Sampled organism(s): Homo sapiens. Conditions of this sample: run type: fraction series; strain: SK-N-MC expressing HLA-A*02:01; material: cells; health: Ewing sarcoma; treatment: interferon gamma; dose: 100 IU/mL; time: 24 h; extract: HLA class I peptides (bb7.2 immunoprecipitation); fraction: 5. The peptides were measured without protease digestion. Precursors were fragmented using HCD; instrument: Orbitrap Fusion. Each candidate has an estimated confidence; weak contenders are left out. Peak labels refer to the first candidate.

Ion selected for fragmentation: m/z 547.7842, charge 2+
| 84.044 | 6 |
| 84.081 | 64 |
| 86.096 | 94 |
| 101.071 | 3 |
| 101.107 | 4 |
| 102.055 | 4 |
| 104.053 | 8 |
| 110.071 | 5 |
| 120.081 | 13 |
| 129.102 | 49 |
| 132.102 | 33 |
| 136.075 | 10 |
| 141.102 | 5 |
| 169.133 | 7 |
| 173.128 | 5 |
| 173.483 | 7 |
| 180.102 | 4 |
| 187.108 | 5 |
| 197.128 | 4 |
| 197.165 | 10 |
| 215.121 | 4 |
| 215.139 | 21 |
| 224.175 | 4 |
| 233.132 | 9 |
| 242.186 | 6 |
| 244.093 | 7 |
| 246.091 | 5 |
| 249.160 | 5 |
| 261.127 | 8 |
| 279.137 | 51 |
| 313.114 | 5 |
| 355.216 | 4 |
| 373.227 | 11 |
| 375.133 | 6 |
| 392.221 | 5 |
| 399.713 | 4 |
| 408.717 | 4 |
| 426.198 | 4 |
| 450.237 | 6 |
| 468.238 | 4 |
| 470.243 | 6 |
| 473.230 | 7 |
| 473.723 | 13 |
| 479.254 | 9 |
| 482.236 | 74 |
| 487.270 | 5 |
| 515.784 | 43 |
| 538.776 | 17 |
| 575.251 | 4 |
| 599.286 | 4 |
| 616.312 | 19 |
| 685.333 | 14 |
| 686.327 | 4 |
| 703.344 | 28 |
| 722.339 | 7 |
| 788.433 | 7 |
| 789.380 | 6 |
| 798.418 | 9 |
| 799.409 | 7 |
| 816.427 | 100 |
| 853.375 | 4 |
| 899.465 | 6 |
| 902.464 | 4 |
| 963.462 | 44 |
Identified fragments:
b7: 816.427
immonium L/I: 86.096
b8++: 482.236
immonium K-NH3: 84.081
y2: 279.137
b8: 963.462
parent-CH4SO++: 515.784
y1: 132.102
b6: 703.344
y2-CH4SO: 215.139
b5: 616.312
parent-H2O++: 538.776
b6-H2O: 685.333
b8-NH3++: 473.723
b3: 373.227
b7-H2O: 798.418
y4: 479.254
y2-H2O: 261.127
immonium M: 104.053
a7: 788.433
y6: 722.339
internal NE: 244.093
b7-NH3: 799.409
b8-H2O++: 473.230
b4-NH3: 470.243
b8-CH4SO: 899.465
y7-CH4SO: 789.380
internal MNE: 375.133
b2: 242.186
immonium E-H2O: 84.044
b4: 487.270
internal MN: 246.091
y3: 392.221
immonium E: 102.055
a1: 101.107
b7-H2O++: 399.713
b3-H2O: 355.216
y7: 853.375
b2-H2O: 224.175
y8-CH4SO: 902.464
b7++: 408.717
b5-NH3: 599.286
Peptide: KLMNESLM[Oxidation]L
Match confidence: confident
Other contenders: none
Mods: oxidation on M8
Precursor mass error: +2.5 ppm
Intensity explained: 82%
Taxon: Homo sapiens
Measured neutral mass: 1093.554 Da
Residues whose order the peaks leave open: K1-L2